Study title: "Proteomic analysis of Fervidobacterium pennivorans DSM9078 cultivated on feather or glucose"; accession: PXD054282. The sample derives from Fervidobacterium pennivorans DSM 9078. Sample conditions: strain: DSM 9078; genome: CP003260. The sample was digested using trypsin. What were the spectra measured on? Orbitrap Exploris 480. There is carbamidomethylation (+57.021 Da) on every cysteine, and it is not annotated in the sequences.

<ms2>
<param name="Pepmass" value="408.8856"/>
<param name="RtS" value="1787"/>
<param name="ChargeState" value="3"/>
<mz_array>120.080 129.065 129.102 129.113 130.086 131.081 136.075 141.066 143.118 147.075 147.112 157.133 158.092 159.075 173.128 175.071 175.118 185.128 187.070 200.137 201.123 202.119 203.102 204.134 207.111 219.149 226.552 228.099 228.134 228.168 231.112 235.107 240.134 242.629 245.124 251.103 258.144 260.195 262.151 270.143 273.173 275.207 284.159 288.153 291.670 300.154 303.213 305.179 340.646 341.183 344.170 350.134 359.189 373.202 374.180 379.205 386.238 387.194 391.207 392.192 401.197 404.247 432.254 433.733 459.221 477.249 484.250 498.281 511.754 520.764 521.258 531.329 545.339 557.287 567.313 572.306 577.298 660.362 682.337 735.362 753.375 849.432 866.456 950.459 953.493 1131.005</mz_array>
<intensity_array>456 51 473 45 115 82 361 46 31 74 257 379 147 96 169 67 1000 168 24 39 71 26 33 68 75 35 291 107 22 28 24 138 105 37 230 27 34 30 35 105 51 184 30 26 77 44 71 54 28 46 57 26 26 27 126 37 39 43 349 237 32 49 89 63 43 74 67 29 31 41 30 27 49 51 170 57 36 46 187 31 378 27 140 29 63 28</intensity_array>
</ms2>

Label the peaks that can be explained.
147.11 -> y1 +K, 275.21 -> y2 +K, 404.25 -> y3 +E, 567.31 -> y4 +Y, 284.16 -> y4^2, 682.34 -> y5 +D, 753.38 -> y6 +A, 866.46 -> y7 +L, 433.73 -> y7^2, 953.49 -> y8 +S, 477.25 -> y8^2, 520.76 -> y9^2 +S, 185.13 -> b2 +LA, 359.19 -> b4 +SS, 129.10 -> y1-H2O, 130.09 -> y1-NH3, 386.24 -> y3-H2O, 735.36 -> y6-H2O, 849.43 -> y7-NH3, 511.75 -> y9-H2O^2, 341.18 -> b4-H2O, 157.13 -> a2, 270.14 -> int. SSL-H2O, 288.15 -> int. SSL, 300.15 -> int. LAD, 350.13 -> int. ADY, 136.08 -> imm(Y)

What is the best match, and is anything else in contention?
LASSLADYEKK [very strong]

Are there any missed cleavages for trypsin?
The sequence shows 1: after K10.

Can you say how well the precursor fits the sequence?
Calculated m/z 408.8872 implies an error of -3.9 ppm.